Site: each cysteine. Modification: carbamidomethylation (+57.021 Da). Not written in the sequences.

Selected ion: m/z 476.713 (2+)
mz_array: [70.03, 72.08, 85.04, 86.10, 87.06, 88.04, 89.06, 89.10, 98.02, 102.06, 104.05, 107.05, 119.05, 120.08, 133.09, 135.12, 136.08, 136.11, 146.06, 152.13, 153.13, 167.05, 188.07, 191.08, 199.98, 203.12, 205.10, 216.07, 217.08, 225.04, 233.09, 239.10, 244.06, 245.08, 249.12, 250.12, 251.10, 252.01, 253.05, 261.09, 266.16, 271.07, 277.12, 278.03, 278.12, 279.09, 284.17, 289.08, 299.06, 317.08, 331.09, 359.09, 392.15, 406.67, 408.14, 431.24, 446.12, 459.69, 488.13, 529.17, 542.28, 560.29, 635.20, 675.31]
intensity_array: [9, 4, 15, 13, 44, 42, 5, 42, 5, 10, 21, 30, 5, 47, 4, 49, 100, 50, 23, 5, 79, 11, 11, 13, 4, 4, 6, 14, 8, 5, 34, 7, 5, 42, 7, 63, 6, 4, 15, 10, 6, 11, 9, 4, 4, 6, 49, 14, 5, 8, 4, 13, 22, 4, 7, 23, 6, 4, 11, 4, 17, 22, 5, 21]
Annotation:
- 153.13: y1 +K[+6.0201]
- 284.17: y2 +M
- 431.24: y3 +F
- 560.29: y4 +E
- 675.31: y5 +D
- 278.12: b2 +NY
- 135.12: y1-18
- 136.11: y1-17
- 266.16: y2-18
- 542.28: y4-18
- 261.09: b2-17
- 87.06: a1
- 250.12: a2
- 217.08: int. DE-28
- 245.08: int. DE
- 249.12: int. EF-28
- 277.12: int. EF
- 392.15: int. DEF
- 408.14: int. YDE
- 88.04: imm. D
- 102.06: imm. E
- 104.05: imm. M
- 120.08: imm. F
- 136.08: imm. Y
Call: NYDEFMK[+6.0201]
Confidence: confident
Modified residues: a heavy SILAC label on K7 | Elemental formula: C36[13C]6H59N9O14S | Monoisotopic mass: 951.4103 Da | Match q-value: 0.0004 | Protein: Gastrotropin (Fabp6, P51162) | Location: 14-20

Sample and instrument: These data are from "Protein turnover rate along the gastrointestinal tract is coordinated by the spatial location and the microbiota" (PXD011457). The sample was taken from Mus musculus. Peptides were generated by digestion with trypsin. Fragmentation technique: HCD.